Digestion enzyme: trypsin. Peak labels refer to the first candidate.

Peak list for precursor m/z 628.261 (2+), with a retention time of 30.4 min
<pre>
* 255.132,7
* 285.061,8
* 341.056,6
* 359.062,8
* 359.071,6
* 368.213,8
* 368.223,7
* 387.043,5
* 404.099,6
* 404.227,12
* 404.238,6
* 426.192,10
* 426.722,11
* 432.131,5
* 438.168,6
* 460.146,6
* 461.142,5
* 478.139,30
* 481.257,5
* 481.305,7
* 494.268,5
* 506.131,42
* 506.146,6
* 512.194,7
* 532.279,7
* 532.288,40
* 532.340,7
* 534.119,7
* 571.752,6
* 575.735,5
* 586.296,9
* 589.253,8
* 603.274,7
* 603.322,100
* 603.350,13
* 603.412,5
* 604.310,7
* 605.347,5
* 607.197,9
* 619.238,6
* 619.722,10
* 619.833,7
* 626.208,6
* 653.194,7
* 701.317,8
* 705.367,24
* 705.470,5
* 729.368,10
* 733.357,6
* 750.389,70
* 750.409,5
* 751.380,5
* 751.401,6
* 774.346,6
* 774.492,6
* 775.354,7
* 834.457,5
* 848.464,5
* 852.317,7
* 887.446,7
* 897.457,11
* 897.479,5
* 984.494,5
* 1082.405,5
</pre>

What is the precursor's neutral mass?
That works out to 1254.507 Da: (m/z − 1.00728) × 2.

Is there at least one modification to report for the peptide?
Yes. Mods: phosphorylation on Y1.

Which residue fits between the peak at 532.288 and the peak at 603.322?
The interval measures 71.034 and matches alanine (A), residue mass 71.037.

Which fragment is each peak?
404.23 -> y3 +QTR; 532.29 -> y4 +Q; 603.32 -> y5 +A; 750.39 -> y6 +F; 897.46 -> y7 +F; 359.06 -> b2 +Y[Phospho]D; 506.13 -> b3 +F; 653.19 -> b4 +F; 586.30 -> y5-NH3; 733.36 -> y6-NH3; 341.06 -> b2-H2O; 478.14 -> a3

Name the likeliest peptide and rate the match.
Y[Phospho]DFFAQQTR
Probability correct: 0.99

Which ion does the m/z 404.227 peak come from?
Peak at m/z 404.227, assigned y3: the last 3 residues (QTR), charge 1+.

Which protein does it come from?
Mesoderm induction early response protein 1 (MIER1, Q8N108), residues 336 to 344.